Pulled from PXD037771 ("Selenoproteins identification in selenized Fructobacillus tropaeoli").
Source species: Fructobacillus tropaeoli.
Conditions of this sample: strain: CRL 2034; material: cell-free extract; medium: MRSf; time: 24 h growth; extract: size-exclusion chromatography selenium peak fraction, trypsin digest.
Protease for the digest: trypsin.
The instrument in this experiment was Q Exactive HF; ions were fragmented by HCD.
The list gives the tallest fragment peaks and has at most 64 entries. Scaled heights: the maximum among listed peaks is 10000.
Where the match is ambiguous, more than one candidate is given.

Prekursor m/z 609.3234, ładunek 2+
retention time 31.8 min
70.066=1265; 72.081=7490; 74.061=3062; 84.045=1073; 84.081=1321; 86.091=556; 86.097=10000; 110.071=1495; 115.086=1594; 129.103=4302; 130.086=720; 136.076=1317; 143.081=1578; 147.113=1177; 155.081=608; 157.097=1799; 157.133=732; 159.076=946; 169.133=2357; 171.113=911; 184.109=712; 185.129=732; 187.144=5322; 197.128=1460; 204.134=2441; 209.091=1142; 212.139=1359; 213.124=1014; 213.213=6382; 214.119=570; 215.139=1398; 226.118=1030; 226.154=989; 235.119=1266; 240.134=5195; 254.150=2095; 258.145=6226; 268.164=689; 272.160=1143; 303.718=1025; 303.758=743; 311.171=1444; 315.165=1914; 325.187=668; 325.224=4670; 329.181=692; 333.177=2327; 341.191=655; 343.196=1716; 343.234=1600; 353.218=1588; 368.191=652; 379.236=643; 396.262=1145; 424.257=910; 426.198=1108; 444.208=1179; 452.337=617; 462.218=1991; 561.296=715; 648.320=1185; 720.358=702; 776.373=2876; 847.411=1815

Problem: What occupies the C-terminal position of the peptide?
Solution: Lysine (K).

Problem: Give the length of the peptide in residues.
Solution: Number of residues: 13.

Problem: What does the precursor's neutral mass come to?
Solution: Subtract 1.00728 from the m/z and multiply the result by 2: 1216.632 Da.

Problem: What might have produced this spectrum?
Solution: VGTIAGASVEEGK - very strong

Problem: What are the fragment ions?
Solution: 86.10 = immonium L/I | 72.08 = immonium V | 258.15 = b3 | 187.14 = internal TI-CO | 240.13 = b3-H2O | 129.10 = a2 | 74.06 = immonium T | 776.37 = y8 | 204.13 = y2 | 333.18 = y3 | 254.15 = internal GTI-H2O | 462.22 = y4 | 315.17 = y3-H2O | 847.41 = y9 | 157.10 = b2 | 343.20 = internal GTIA | 353.22 = b4-H2O | 197.13 = internal TI-H2O | 215.14 = internal TI | 84.08 = immonium K-NH3 | 648.32 = y6 | 444.21 = y4-H2O | 147.11 = y1 | 272.16 = internal GTI | 84.05 = immonium E-H2O | 159.08 = internal GT | 424.26 = b5-H2O | 157.13 = internal IA-CO | 185.13 = internal IA | 130.09 = y1-NH3

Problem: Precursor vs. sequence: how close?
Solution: Theoretical m/z 609.3222; mass error +1.9 ppm.

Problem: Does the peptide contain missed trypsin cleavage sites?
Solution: No site was missed.

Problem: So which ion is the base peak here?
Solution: mz=86.097; ion=immonium L/I; description=the immonium ion of leucine or isoleucine